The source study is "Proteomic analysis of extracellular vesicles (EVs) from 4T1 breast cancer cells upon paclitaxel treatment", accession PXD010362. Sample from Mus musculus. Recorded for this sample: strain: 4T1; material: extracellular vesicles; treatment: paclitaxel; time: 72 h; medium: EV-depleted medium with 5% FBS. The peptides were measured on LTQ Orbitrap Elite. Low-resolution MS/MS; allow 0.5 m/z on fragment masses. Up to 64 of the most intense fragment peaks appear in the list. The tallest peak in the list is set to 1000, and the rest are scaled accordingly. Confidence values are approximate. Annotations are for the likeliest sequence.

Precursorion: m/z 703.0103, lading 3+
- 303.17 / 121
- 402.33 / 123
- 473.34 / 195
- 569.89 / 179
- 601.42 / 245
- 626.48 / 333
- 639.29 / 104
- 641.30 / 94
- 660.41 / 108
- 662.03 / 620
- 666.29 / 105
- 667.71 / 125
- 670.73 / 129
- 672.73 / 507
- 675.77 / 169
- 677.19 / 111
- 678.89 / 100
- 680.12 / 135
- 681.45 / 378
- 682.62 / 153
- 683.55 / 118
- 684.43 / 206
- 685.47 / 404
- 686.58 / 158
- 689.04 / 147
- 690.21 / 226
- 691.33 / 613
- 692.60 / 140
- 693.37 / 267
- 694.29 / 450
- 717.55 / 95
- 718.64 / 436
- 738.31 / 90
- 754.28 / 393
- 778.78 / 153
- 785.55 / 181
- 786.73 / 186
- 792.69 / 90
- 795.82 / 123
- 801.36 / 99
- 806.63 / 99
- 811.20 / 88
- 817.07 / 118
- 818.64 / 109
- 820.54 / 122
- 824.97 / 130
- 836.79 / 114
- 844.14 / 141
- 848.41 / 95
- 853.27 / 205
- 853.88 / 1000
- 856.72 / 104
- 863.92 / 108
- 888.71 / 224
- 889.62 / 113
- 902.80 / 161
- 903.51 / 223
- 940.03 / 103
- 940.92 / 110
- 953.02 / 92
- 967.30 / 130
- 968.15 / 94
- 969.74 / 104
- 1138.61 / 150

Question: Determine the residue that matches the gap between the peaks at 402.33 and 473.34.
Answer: Here the gap is 71.01, a match for alanine (A) with its residue mass of 71.04.

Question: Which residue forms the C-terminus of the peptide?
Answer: Arginine, i.e. R.

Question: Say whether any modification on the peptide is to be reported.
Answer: Yes, report ammonia loss on the N-terminus and carbamidomethylation on C1.

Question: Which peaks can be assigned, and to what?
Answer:
303.17 → y2+ +QR
402.33 → y3+ +V
473.34 → y4+ +A
601.42 → y5+ +Q
672.73 → y6+ +A
785.55 → y7+ +L
856.72 → y8+ +A
969.74 → y9+ +L
670.73 → y14++
863.92 → y17++ +WAE
639.29 → b5+
1138.61 → b11+
569.89 → b11++
626.48 → b12++ +L
662.03 → b13++ +A
718.64 → b14++ +L
754.28 → b15++ +A
853.88 → b17++ +QA
967.30 → b19++ +VQ

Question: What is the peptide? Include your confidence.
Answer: {"(-17.03)-C(+57.02)THWAEGGQGALALAQAVQR": "99%"}

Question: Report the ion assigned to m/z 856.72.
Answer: The identity of the m/z 856.72 peak is y8+: the last 8 residues (ALAQAVQR), charge 1+.

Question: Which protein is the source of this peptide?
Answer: C-1-tetrahydrofolate synthase, cytoplasmic (Mthfd1, Q922D8), residues 785 to 804.

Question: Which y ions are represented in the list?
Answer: y2, y3, y4, y5, y6, y7, y8, y9, y14 and y17.